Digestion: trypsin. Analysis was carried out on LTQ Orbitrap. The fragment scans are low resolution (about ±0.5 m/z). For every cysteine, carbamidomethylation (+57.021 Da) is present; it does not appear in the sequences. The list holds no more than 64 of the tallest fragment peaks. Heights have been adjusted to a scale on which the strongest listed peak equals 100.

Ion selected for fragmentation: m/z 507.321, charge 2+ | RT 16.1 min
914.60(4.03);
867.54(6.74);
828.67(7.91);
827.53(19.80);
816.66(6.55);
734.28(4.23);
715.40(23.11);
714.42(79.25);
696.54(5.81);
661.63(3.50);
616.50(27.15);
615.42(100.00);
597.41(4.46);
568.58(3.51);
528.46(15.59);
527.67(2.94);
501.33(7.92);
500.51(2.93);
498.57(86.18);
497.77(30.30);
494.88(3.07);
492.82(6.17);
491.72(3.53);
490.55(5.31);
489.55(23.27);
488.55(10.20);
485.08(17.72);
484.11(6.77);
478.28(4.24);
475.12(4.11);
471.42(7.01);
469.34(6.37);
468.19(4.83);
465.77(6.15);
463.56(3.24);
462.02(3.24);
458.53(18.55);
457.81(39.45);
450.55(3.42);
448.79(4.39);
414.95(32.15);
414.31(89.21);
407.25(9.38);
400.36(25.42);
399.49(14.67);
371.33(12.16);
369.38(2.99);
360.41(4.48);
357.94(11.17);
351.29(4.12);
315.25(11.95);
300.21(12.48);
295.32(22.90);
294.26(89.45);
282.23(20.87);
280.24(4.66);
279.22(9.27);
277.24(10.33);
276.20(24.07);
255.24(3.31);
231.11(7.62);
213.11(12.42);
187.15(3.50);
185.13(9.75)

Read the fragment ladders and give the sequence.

With m/z 507.321 and charge 2+, the precursor has a neutral mass of 1012.627 Da.

y series, read from the C-terminus, beginning at water plus a proton (19.018):
y? 400.36: +381.34 = a gap, left open
y? 528.46: +128.10 = K/Q
y? 615.42: +86.96 = S
y? 714.42: +99.00 = V
y? 827.53: +113.11 = L/I
y? 914.60: +87.07 = S
From: last y ion; to: whole peptide (MH+); difference: 99.03 = V

b series, read from the N-terminus, starting from a proton (1.007):
b? 187.15: +186.14 = a gap consistent with W, or A + D, or E + G, or S + V
b? 300.21: +113.06 = L/I
b? 399.49: +99.28 = V
b? 867.54: +468.05 = a gap, left open
MH+ less water exceeds the last b ion by 128.08, corresponding to K/Q

From b 867.54, y 400.36 and the neutral mass: 253.26 = a gap consistent with P + R

These singly charged ions give only part of the sequence: VSLVS(K/Q){253.26}(K/Q). I and L are not distinguished.

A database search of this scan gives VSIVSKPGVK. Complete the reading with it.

253.26: PGV, 253.143 by calculation
Peptide mass: 1012.628 Da (calculated).

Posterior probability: 99%
Peak labels: 400.36 = y4; 528.46 = y5; 615.42 = y6; 714.42 = y7; 357.94 = y7++; 827.53 = y8; 414.31 = y8++; 914.60 = y9; 457.81 = y9++; 187.15 = b2; 300.21 = b3; 399.49 = b4; 867.54 = b9; 696.54 = y7-H2O; 282.23 = b3-H2O; 468.19 = b5-H2O; 371.33 = a4; 498.57 = parent-H2O++; 616.50 = y6 isotope; 715.40 = y7 isotope; 828.67 = y8 isotope